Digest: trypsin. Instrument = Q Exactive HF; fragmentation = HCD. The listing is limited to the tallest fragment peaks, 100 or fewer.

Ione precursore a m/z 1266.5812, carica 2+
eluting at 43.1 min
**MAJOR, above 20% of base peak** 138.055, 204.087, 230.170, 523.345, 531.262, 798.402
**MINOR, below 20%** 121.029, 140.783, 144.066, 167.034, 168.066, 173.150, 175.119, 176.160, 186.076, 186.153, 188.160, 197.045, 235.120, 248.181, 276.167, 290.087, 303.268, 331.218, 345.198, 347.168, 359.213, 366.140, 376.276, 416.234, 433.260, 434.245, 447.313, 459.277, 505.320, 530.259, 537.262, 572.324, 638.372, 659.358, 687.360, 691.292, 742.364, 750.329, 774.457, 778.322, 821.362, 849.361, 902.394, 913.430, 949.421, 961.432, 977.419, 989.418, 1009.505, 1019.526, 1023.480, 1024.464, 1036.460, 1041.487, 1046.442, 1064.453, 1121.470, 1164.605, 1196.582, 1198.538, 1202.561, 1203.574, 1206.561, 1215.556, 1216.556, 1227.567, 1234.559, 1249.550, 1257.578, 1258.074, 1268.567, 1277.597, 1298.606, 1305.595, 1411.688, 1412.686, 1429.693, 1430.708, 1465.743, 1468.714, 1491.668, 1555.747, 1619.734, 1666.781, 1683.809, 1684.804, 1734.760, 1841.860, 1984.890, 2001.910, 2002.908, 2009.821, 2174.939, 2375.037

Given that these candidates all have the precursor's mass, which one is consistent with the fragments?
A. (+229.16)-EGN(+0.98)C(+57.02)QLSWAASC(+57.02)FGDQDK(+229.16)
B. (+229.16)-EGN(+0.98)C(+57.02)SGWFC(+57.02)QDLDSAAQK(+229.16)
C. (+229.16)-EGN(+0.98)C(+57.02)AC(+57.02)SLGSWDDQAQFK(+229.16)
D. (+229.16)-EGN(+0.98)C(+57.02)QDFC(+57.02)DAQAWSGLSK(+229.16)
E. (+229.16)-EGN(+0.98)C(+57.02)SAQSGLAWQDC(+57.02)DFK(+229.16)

Answer: E
The counts of b and y ions that match are 7 for A, 8 for B, 9 for C, 7 for D and 29 for E.

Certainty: 0.99
Explained peaks: 531.262 b(3), 523.345 y(2), 230.170 tag ion, 798.402 y(4), 376.276 y(1), 2002.908 y(15) M+1, 1227.567 y(7), 359.213 b(1), 913.430 y(5), 1258.074 prec-NH3²⁺, 1298.606 y(8), 977.419 b(7), 1305.595 b(11), 2001.910 y(15), 1041.487 y(6), 1234.559 b(10), 691.292 b(4), 849.361 b(6), 416.234 b(2), 1555.747 y(11), 1121.470 b(9), 1468.714 y(10), 778.322 b(5), 1734.760 b(14), 1064.453 b(8), 331.218 a(1), 638.372 y(3), 2009.821 b(16), 1024.464 y(6)-NH3, 1206.561 a(10), 1491.668 b(12), 1216.556 b(10)-H2O, 1257.578 prec-H2O²⁺, 949.421 a(7), 821.362 a(6), 1619.734 b(13), 1412.686 y(9) M+1, 1666.781 y(12)-NH3, 750.329 a(5), 1984.890 y(15)-NH3, 1684.804 y(12) M+1, 1023.480 y(6)-H2O, 1036.460 a(8), 1683.809 y(12), 1841.860 y(14), 1411.688 y(9), 1277.597 a(11), 1046.442 b(8)-H2O